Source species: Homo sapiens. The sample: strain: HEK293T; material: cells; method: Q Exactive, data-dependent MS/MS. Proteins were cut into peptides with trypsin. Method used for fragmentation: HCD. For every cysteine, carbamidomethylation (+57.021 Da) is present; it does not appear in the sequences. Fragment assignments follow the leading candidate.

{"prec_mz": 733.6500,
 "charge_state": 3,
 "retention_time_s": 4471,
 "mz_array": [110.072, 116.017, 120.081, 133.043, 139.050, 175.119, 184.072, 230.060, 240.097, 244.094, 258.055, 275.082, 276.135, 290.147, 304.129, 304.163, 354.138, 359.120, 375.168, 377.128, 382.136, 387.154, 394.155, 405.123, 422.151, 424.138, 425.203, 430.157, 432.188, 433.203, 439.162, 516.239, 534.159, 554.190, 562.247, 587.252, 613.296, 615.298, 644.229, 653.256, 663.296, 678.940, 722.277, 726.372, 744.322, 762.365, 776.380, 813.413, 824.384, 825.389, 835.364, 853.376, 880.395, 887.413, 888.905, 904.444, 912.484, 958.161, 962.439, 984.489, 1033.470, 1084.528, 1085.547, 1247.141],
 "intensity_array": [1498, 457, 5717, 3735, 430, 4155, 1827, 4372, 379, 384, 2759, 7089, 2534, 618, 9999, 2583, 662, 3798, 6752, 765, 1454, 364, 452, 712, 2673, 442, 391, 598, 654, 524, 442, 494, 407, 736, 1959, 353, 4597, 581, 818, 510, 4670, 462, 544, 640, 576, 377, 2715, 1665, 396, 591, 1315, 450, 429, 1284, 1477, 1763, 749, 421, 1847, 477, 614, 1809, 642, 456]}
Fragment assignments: 175.119 y1 | 304.163 y2 | 433.203 y3 | 562.247 y4 | 663.296 y5 | 776.380 y6 | 904.444 y7 | 824.384 y14^2 | 888.905 y15^2 | 962.439 y16^2 | 275.082 b2 | 422.151 b3 | 887.413 y7-17 | 880.395 y15-17^2 | 258.055 b2-17 | 405.123 b3-17 | 133.043 a1 | 394.155 a3 | 244.094 int NE | 430.157 int EGNE | 120.081 imm F
Suggested sequence: CNFESAREGNEQLTEEER with an M+1 precursor, strong
Calculated monoisotopic mass: 2196.9342 Da; Share of listed intensity explained: 45%; Bond coverage: 10 of 17; Protein match: ATPase family gene 2 protein homolog A (AFG2A, Q8NB90); Residues: 291-308; Precursor neutral mass: 2197.928 Da (M+1 peak); Residues whose order the peaks leave open: C1-N2, S5-E11